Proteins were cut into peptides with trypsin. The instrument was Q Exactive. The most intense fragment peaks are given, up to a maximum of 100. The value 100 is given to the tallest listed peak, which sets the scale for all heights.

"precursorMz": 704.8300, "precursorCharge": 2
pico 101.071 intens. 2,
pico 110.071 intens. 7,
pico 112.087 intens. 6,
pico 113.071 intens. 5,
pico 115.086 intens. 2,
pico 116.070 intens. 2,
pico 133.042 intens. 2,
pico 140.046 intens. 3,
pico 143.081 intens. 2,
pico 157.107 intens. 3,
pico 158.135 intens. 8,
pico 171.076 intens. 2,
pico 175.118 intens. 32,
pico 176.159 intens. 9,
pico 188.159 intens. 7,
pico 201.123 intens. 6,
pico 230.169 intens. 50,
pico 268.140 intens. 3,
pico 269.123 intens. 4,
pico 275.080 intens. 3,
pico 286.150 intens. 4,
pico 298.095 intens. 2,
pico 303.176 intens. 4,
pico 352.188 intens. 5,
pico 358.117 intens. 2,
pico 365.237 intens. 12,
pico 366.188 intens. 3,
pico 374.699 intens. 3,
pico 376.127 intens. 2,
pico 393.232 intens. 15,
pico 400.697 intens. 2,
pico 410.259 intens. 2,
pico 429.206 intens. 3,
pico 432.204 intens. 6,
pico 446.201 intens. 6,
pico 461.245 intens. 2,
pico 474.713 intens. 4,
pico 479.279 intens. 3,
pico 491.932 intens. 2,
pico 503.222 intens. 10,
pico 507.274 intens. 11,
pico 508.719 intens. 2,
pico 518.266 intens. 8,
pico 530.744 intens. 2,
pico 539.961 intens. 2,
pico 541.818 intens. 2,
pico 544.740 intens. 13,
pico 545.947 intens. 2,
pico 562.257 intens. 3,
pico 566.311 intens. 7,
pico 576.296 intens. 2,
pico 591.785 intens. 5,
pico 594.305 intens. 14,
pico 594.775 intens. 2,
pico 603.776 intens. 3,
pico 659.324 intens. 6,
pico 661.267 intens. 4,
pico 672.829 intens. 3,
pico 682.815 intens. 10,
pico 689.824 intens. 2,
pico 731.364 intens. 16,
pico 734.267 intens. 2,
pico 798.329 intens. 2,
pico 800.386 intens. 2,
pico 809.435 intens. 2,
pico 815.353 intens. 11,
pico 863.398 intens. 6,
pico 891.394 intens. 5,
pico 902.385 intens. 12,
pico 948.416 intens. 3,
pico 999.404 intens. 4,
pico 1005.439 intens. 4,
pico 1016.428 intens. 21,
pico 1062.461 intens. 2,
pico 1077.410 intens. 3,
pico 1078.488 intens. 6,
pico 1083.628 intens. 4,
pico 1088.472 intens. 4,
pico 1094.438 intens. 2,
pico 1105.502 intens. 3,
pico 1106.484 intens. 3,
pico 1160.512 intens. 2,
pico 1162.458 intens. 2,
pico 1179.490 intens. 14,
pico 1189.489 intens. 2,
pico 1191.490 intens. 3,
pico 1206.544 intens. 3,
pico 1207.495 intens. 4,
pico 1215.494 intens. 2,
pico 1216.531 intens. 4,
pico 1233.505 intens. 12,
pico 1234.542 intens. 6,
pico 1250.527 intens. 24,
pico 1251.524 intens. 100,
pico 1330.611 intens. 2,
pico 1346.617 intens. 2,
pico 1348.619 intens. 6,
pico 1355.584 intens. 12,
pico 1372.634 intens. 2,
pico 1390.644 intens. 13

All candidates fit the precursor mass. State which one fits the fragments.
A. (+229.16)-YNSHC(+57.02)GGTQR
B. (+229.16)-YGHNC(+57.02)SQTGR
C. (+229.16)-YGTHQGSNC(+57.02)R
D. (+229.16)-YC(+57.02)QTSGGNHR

A. In terms of matched b and y ions, the counts are 20 for A, 8 for B, 5 for C and 5 for D.

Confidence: firm
Marked peaks: 101.071 -> immonium Q, 110.071 -> immonium H, 112.087 -> immonium R-NH3, 133.042 -> immonium C(cam), 157.107 -> y1-H2O, 175.118 -> y1, 230.169 -> whole tag, 275.080 -> internal C(+57.02)GG, 286.150 -> y2-NH3, 303.176 -> y2, 365.237 -> a1, 376.127 -> internal C(+57.02)GGT, 393.232 -> b1, 446.201 -> b5++, 461.245 -> y4, 474.713 -> b6++, 479.279 -> a2, 503.222 -> b7++, 507.274 -> b2, 508.719 -> y9++, 518.266 -> y5, 544.740 -> b8-H2O++, 566.311 -> a3, 576.296 -> b3-H2O, 594.305 -> b3, 661.267 -> y6-NH3, 731.364 -> b4, 798.329 -> y7-NH3, 815.353 -> y7, 863.398 -> a5, 891.394 -> b5, 902.385 -> y8, 948.416 -> b6, 999.404 -> y9-NH3, 1005.439 -> b7, 1016.428 -> y9, 1078.488 -> a8, 1088.472 -> b8-H2O, 1106.484 -> b8, 1206.544 -> a9, 1216.531 -> b9-H2O, 1234.542 -> b9